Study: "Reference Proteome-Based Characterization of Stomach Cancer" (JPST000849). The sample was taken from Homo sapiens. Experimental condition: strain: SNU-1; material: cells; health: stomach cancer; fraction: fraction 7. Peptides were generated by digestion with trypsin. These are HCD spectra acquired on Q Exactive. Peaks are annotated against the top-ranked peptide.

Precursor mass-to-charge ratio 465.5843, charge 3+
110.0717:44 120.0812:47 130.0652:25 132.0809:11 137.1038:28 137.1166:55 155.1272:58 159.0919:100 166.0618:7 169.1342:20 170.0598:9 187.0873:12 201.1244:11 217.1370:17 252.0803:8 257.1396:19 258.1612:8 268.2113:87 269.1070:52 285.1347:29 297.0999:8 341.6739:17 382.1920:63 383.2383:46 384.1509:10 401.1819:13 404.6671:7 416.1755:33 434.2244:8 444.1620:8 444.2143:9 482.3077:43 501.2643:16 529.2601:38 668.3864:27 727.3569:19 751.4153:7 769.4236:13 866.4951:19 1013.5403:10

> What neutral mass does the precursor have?
1393.731 Da, from (m/z − 1.00728) × 3.

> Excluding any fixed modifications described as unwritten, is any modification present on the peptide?
Yes, record a heavy SILAC label on K11.

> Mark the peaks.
{"159.09": "Imm-W", "268.21": "y2", "382.19": "b3", "155.13": "y1", "137.12": "y1-H2O", "269.11": "internal MH", "120.08": "Imm-F", "383.24": "y3", "110.07": "Imm-H", "482.31": "y4", "529.26": "b4", "416.18": "internal MHF", "285.13": "internal HF", "668.39": "y5", "257.14": "internal HF-CO", "866.50": "y7", "727.36": "b6", "217.14": "a2", "501.26": "a4", "401.18": "internal WVD", "751.42": "y6-H2O"}

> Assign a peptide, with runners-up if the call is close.
IMHFPTWVDLK(+8)
Match confidence: firm

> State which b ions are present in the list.
b3, b4 and b6.

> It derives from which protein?
ATP-dependent RNA helicase DDX1 (DDX1, Q92499), residues 422 to 432.